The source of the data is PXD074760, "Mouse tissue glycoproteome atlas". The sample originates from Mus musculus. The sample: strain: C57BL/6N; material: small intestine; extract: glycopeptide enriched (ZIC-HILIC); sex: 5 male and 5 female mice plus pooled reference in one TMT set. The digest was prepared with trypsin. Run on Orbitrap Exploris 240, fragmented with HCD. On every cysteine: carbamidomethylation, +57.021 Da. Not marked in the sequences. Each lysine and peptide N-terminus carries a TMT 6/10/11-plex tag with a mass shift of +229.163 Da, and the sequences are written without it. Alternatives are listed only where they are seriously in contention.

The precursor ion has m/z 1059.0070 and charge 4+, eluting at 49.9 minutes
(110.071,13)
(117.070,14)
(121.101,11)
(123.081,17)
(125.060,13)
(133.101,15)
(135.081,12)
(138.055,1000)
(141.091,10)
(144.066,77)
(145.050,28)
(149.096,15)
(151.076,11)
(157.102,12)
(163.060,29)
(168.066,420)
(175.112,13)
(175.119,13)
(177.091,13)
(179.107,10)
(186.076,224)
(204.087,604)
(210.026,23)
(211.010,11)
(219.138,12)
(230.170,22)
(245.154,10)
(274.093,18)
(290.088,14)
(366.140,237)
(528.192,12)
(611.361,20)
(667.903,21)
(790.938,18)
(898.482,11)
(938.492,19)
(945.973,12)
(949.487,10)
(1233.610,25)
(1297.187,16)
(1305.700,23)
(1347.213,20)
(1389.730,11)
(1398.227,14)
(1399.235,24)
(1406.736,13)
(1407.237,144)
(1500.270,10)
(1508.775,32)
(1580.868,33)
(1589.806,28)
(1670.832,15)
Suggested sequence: YKGTAGNALMDGASQLVGENR with an N-glycan of about 1623 Da, composition not settled, 90%
What each peak is: HexNAc fragment oxonium at 138.055 | HexNAc oxonium at 204.087 | HexNAc-2H2O oxonium at 168.066 | HexHexNAc oxonium at 366.140 | HexNAc-H2O oxonium at 186.076 | Y1++ at 1407.237 | HexNAc fragment oxonium at 144.066 | b11+ at 1580.868 | Y2++ at 1508.775 | Y3++ at 1589.806 | Y0++ at 1305.700 | b9++ at 667.903 | b8++ at 611.361 | Y1+++ at 938.492 | b11++ at 790.938 | Y4++ at 1670.832 | y1+ at 175.119 | b14++ at 898.482